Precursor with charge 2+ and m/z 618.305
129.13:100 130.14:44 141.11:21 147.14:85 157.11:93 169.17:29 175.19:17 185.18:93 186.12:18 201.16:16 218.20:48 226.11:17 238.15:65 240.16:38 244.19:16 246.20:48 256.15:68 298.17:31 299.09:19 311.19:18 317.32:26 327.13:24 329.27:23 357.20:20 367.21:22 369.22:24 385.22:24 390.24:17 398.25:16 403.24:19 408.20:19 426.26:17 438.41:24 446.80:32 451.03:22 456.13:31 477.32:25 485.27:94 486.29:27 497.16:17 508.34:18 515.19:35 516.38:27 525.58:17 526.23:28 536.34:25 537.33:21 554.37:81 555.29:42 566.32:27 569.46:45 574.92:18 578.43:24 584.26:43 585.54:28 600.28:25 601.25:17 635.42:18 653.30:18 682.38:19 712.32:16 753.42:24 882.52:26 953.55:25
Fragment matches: y1 = 147.14 | y2 = 246.20 | y3 = 317.32 | y5 = 485.27 | y8^2 = 426.26 | y11^2 = 574.92 | b2 = 185.18 | b3 = 256.15 | b4 = 385.22 | b5 = 456.13 | b6 = 584.26 | y1-H2O = 129.13 | y6-H3PO4 = 554.37 | y7-H3PO4 = 682.38 | y8-H3PO4 = 753.42 | y9-H3PO4 = 882.52 | y10-H3PO4 = 953.55 | b3-H2O = 238.15 | b4-H2O = 367.21 | b6-H2O = 566.32 | b7-H3PO4 = 653.30 | b10-H3PO4^2 = 446.80 | a2 = 157.11 | a4 = 357.20 | y10^2 or y11-H3PO4^2 = 526.23 | parent-H3PO4^2 = 569.46 | y5 iso1 = 486.29
Assignment: SPAEAKS[Phospho]PAAVK
ID confidence: 0.99
Share of listed intensity explained: 58%; Bond coverage: 10 of 11; Source protein: Neurofilament heavy polypeptide (Nefh, P19246); Stretches of unproven order: P8-A9

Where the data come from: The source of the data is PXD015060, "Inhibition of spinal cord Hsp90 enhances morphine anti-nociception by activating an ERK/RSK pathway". Sample organism: Mus musculus. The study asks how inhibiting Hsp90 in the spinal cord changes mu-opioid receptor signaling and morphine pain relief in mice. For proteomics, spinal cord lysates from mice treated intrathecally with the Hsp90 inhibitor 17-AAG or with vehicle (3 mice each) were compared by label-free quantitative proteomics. The sample: material: spinal cord lysate; extract: SDS-PAGE gel slice, in-gel trypsin digest. Spectra were acquired on Orbitrap Fusion Lumos. Fragments were measured at unit resolution, so match them within 0.5 m/z.